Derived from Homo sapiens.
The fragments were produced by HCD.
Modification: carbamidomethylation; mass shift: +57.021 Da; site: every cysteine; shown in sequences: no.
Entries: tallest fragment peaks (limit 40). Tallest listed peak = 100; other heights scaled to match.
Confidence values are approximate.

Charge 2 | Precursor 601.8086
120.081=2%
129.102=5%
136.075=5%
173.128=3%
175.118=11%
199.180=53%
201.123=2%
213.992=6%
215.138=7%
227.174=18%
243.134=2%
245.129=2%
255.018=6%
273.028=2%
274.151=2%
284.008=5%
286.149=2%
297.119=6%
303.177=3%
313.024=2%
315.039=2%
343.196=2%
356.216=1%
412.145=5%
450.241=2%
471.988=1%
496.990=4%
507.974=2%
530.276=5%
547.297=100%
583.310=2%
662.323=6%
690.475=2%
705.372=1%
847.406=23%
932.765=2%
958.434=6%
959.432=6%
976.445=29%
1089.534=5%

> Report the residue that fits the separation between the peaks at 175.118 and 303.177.
Peak-to-peak difference 128.059; matches glutamine (Q), residue mass 128.059.

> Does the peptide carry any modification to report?
The answer is no.

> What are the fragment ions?
m/z 120.08: imm(F)
m/z 175.12: y1
m/z 199.18: a2
m/z 215.14: LE-CO internal
m/z 227.17: b2
m/z 243.13: LE internal
m/z 245.13: PF internal
m/z 286.15: y2-NH3
m/z 303.18: y2
m/z 356.22: b3
m/z 450.24: y3
m/z 547.30: y4
m/z 662.32: y5
m/z 847.41: y7
m/z 958.43: y8-H2O
m/z 959.43: y8-H2O iso1
m/z 976.45: y8
m/z 1089.53: y9

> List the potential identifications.
1. ILEGQDPFQR [0.99]

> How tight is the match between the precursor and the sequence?
Taking 601.8118 as the calculated m/z, the error equals -5.4 ppm.

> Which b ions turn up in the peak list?
b2 and b3.